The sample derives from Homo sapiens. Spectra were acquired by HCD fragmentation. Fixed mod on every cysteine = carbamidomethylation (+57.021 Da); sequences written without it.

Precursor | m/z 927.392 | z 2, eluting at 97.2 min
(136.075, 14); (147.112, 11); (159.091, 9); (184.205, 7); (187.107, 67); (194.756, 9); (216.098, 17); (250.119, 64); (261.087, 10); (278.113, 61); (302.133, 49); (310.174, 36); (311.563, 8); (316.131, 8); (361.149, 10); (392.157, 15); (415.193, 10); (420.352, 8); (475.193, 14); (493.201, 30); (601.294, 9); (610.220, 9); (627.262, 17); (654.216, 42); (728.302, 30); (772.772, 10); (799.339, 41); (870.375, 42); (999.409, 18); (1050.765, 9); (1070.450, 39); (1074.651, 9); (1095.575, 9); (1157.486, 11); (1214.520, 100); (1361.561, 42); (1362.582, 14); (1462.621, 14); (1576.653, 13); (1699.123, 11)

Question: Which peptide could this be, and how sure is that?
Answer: NYNTFGSAEAATSDDYK 99%

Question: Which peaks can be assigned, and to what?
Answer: y12 = 1214.520; a2 = 250.119; b2 = 278.113; y8 = 870.375; y13 = 1361.561; y7 = 799.339; y10 = 1070.450; y2 = 310.174; b4 = 493.201; y6 = 728.302; y9 = 999.409; NT internal = 216.098; y5 = 627.262; b3 = 392.157; y14 = 1462.621; b4-H2O = 475.193; immonium Y = 136.075; y15 = 1576.653; y11 = 1157.486; y1 = 147.112; b2-NH3 = 261.087; y5-NH3 = 610.220

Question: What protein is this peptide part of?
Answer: Intelectin-1 (ITLN1, Q8WWA0), residues 119 to 135; number of other genes with the same peptide: 1.